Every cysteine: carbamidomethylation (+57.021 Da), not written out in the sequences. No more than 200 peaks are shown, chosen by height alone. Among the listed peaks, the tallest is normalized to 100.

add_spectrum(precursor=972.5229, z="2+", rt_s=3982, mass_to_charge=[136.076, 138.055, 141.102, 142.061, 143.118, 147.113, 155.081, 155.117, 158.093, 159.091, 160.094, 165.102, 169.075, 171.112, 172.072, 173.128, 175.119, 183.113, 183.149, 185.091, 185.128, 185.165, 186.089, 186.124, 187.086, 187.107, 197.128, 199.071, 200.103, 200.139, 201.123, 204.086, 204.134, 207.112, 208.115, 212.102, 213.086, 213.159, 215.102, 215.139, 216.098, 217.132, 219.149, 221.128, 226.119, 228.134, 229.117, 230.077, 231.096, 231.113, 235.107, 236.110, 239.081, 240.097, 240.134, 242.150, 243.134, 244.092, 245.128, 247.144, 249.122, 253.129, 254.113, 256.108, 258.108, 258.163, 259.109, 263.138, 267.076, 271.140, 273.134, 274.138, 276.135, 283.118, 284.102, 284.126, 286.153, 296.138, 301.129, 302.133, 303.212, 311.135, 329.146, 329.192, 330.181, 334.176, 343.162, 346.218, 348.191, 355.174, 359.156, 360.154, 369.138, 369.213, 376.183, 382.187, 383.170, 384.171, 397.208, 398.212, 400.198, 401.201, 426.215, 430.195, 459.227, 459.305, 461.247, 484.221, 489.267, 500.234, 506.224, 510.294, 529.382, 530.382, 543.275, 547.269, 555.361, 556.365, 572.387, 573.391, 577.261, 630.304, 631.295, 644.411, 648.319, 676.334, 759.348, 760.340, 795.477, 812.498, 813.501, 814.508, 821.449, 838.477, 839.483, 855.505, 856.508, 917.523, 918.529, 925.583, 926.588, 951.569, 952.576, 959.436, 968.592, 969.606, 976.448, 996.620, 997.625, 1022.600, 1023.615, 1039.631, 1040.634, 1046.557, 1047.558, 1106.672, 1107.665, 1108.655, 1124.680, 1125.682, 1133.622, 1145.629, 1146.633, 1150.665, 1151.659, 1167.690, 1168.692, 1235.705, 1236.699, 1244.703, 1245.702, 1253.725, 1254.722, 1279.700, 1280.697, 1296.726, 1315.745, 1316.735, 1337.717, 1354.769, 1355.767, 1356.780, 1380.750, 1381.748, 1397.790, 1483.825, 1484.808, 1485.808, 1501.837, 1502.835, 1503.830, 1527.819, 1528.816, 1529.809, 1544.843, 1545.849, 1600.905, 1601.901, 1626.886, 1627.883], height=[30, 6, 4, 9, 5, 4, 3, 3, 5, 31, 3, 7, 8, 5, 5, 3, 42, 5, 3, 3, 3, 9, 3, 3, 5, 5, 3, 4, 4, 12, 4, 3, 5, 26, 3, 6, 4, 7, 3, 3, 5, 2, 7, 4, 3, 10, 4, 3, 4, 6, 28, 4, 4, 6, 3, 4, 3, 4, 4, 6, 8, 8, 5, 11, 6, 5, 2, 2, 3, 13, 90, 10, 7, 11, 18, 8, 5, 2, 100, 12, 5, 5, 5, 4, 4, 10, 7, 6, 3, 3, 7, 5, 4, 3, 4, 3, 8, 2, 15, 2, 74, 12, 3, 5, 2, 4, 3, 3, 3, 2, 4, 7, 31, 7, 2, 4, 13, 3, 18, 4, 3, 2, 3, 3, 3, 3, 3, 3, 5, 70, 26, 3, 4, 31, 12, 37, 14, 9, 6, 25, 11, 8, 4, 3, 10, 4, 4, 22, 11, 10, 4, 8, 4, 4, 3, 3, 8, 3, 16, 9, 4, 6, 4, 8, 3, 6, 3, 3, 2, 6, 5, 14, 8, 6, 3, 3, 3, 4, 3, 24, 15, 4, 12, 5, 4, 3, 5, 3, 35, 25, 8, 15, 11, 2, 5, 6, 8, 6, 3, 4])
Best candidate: NWVFTEQALPADLIK(+43.01)R
Probability correct: 55%
Other contenders: another sequence or form [45%]
Measured neutral mass: 1943.031 Da
Assignments: 301.129 b2+, 273.134 a2+, 400.198 b3+, 175.119 y1+, 855.505 y7+, 159.091 imm W, 838.477 y7-NH3+, 284.102 b2-NH3+, 572.387 y4+, 397.208 internal-LPAD, 1527.819 y13-NH3+, 856.508 y7+ isotope, 555.361 y4-NH3+, 401.201 b3+ isotope, 302.133 b2+ isotope, 839.483 y7-NH3+ isotope, 1380.750 y12-NH3+, 1528.816 y13-NH3+ isotope, 283.118 b2-H2O+, 968.592 y8+, 274.138 a2+ isotope, 1022.600 y9-NH3+, 951.569 y8-NH3+, 1150.665 y10-NH3+, 249.122 internal-FT, 383.170 b3-NH3+, 284.126 internal-PAD, 1039.631 y9+, 510.294 internal-PADLI, 359.156 internal-TEQ, 219.149 internal-VF-CO, 247.144 internal-VF, 240.097 internal-EQ-H2O, 1279.700 y11-NH3+, 1545.849 y13+ isotope, 231.113 internal-FT-H2O, 346.218 y2+, 258.108 internal-EQ, 1167.690 y10+, 1381.748 y12-NH3+ isotope, 430.195 internal-TEQA, 1544.843 y13+, 286.153 internal-WV, 158.093 y1-NH3+, 311.135 internal-EQA-H2O, 329.146 internal-EQA, 213.086 internal-TE-H2O, 231.096 internal-TE, 229.117 internal-DL, 506.224 internal-FTEQ, 201.123 internal-DL-CO, 459.305 y3+, 1040.634 y9+ isotope, 547.269 b4+, 573.391 y4+ isotope, 200.103 internal-QA, 1627.883 y14-NH3+ isotope, 1397.790 y12+, 330.181 internal-VFT-H2O, 221.128 internal-FT-CO, 952.576 y8-NH3+ isotope, 976.448 b8+, 329.192 y2-NH3+, 631.295 b5-NH3+, 648.319 b5+, 959.436 b8-NH3+, 348.191 internal-VFT, 1280.697 y11-NH3+ isotope, 556.365 y4-NH3+ isotope, 1626.886 y14-NH3+, 1168.692 y10+ isotope, 382.187 b3-H2O+, 1296.726 y11+, 1151.659 y10-NH3+ isotope, 160.094 imm W isotope, 760.340 b6-NH3+, 185.128 internal-AL, 759.348 b6-H2O+, 259.109 internal-EQ isotope, 384.171 b3-NH3+ isotope, 1529.809 y13-NH3+ 2nd isotope, 398.212 internal-LPAD isotope, 630.304 b5-H2O+

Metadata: Protein digestion was performed with trypsin. Peptides were fragmented with HCD.